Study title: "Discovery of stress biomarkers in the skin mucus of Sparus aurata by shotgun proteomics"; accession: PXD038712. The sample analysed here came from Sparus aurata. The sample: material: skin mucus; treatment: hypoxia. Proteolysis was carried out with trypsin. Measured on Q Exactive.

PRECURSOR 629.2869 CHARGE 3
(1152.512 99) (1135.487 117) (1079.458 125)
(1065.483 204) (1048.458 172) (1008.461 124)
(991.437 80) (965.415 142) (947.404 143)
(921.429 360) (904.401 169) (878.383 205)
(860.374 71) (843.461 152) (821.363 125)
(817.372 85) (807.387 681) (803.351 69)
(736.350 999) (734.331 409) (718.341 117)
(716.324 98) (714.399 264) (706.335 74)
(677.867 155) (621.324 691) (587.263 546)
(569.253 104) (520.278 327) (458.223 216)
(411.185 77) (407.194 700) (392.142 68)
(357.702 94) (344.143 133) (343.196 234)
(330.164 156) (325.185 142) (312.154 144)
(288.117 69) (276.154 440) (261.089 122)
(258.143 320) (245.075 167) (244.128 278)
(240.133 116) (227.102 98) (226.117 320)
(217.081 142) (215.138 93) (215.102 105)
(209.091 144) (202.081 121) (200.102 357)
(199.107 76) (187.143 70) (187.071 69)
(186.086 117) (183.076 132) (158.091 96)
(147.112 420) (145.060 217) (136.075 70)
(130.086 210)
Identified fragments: 147.112 = y1; 276.154 = y2; 407.194 = y3; 520.278 = y4; 621.324 = y5; 736.350 = y6; 807.387 = y7; 921.429 = y8; 1008.461 = y9; 1065.483 = y10; 1152.512 = y11; 244.128 = b2; 343.196 = b3; 458.223 = b4; 587.263 = b5; 734.331 = b6; 821.363 = b7; 411.185 = b7(2+); 878.383 = b8; 965.415 = b9; 1079.458 = b10; 130.086 = y1-NH3; 258.143 = y2-H2O; 718.341 = y6-H2O; 904.401 = y8-NH3; 991.437 = y9-NH3; 1048.458 = y10-NH3; 1135.487 = y11-NH3; 226.117 = b2-H2O; 227.102 = b2-NH3; 325.185 = b3-H2O; 569.253 = b5-H2O; 716.324 = b6-H2O; 803.351 = b7-H2O; 860.374 = b8-H2O; 947.404 = b9-H2O; 706.335 = a6; 145.060 = internal SG; 158.091 = internal NA-CO; 186.086 = internal NA; 187.071 = internal AD; 187.143 = internal TL-CO; 202.081 = internal SN; 215.102 = internal VD; 215.138 = internal TL; 217.081 = internal DT; 245.075 = internal DE; 261.089 = internal ME; 288.117 = internal ADT; 312.154 = internal DTL-H2O; 330.164 = internal DTL; 344.143 = internal VDE; 392.142 = internal DEF
ID: DKVDEFSGSNADTLMEK, 99%
Modifications: none
Molecular formula: C78H124N20O32S
Calculated monoisotopic mass: 1884.8411 Da
Matched intensity: 88%
Bond coverage: 15 of 16
From protein: Thioredoxin (txnb, A0A671UH17)
Location: 87-103
Residues whose order the peaks leave open: D1-K2